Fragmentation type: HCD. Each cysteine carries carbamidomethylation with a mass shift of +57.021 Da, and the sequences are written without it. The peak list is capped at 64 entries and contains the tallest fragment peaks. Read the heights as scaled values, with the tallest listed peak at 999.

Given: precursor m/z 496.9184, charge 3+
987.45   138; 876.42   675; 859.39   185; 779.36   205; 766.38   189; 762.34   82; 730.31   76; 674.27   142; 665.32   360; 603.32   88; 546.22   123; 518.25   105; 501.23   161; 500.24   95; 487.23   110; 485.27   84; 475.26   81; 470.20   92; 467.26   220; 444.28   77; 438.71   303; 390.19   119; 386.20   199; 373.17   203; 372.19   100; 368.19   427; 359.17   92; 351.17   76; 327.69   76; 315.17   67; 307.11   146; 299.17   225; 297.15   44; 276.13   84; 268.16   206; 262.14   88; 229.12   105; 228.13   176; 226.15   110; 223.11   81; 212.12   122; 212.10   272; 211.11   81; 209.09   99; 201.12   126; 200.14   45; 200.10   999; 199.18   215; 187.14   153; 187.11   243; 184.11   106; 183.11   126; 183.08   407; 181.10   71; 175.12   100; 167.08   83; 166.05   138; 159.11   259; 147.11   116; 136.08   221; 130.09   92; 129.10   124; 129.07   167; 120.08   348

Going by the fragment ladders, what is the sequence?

Charge 3+ and m/z 496.9184 put the neutral mass of the precursor at 1487.733 Da.

y ladder from the C-terminus, baseline water + proton = 19.018:
y1 147.11: +128.09 = K
y2 262.14: +115.03 = D
y3 390.19: +128.05 = Q
y4 518.25: +128.06 = Q
y5 665.32: +147.07 = F
y6 779.36: +114.04 = N
y7 876.42: +97.06 = P
What remains between the final y ion and the whole peptide (MH+)? 612.32 = a gap of unknown composition

b-ion ladder, read starting at the N-terminus, from a single proton (1.007):
b2 200.10: +199.09 = a gap that fits A + Q (order open)
b3 299.17: +99.07 = V
b4 386.20: +87.03 = S
b5 485.27: +99.07 = V

b 485.27 plus y 876.42 differs from the neutral mass plus two protons by 128.06 = Q

Combined: (199.09 Da)VSVQPNFQQDK. These steps give only the mass of each gap.

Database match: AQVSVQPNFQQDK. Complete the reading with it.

The gap of 199.09 is AQ, calculated 199.096.
The peptide's calculated mass is 1487.737 Da.

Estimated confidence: confident
Labelled peaks: 120.08 -> F immonium | 129.10 -> y1-H2O | 130.09 -> y1-NH3 | 147.11 -> y1 | 159.11 -> int VS-CO | 183.08 -> b2-NH3 | 184.11 -> int PN-CO | 187.11 -> int VS | 200.10 -> b2 | 200.14 -> int QV-CO | 212.10 -> int PN | 228.13 -> int QV | 262.14 -> y2 | 276.13 -> int FQ | 297.15 -> int QVS-H2O | 299.17 -> b3 | 315.17 -> int QVS | 359.17 -> int PNF | 368.19 -> b4-H2O | 372.19 -> y3-H2O | 373.17 -> y3-NH3 | 386.20 -> b4 | 390.19 -> y3 | 438.71 -> y7(2+) | 467.26 -> b5-H2O | 485.27 -> b5 | 487.23 -> int QPNF | 500.24 -> y4-H2O | 501.23 -> y4-NH3 | 518.25 -> y4 | 665.32 -> y5 | 730.31 -> int PNFQQD | 762.34 -> y6-NH3 | 779.36 -> y6 | 859.39 -> y7-NH3 | 876.42 -> y7 | 987.45 -> y8-NH3